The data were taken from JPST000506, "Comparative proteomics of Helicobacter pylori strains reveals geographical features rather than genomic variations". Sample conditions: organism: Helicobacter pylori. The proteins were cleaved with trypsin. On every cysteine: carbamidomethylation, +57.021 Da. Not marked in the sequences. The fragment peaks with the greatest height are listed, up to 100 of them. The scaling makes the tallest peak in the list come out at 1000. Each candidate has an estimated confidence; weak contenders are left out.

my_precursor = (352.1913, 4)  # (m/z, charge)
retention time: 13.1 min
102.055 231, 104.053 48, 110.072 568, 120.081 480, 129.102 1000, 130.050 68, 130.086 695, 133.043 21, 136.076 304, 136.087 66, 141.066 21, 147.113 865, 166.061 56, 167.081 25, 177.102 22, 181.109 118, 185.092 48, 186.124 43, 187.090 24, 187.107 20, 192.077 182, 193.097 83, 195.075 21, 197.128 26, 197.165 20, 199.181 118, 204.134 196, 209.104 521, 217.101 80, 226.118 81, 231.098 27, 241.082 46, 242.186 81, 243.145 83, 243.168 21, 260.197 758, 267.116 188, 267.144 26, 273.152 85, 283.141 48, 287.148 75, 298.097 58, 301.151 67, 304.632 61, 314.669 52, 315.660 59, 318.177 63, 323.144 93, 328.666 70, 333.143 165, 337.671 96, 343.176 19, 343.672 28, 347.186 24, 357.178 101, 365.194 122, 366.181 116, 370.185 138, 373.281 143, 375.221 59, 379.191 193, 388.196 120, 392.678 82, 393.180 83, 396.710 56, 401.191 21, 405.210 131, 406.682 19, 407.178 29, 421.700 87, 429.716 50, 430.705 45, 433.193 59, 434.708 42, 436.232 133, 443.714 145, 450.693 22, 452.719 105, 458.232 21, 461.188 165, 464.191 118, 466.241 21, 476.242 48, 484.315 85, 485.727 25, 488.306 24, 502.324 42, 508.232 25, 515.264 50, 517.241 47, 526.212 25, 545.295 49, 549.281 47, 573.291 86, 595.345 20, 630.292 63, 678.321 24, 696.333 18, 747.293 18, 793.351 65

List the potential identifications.
AHNIHTTEELLK, very strong, 99%

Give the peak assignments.
102.06 is imm(E); 110.07 is imm(H); 129.10 is y1-H2O; 130.09 is y1-NH3; 147.11 is y1; 181.11 is a2; 209.10 is b2; 231.10 is internal TE; 242.19 is y2-H2O; 243.17 is y2-NH3; 260.20 is y2; 287.15 is b5++; 323.14 is b3; 328.67 is b6-H2O++; 337.67 is b6++; 365.19 is internal HNI; 373.28 is y3; 379.19 is b7-H2O++; 388.20 is b7++; 436.23 is b4; 443.71 is b8-H2O++; 452.72 is b8++; 461.19 is internal TTEE; 466.24 is internal NIHT; 484.32 is y4-H2O; 502.32 is y4; 508.23 is b9-H2O++; 517.24 is b9++; 545.30 is a5; 573.29 is b5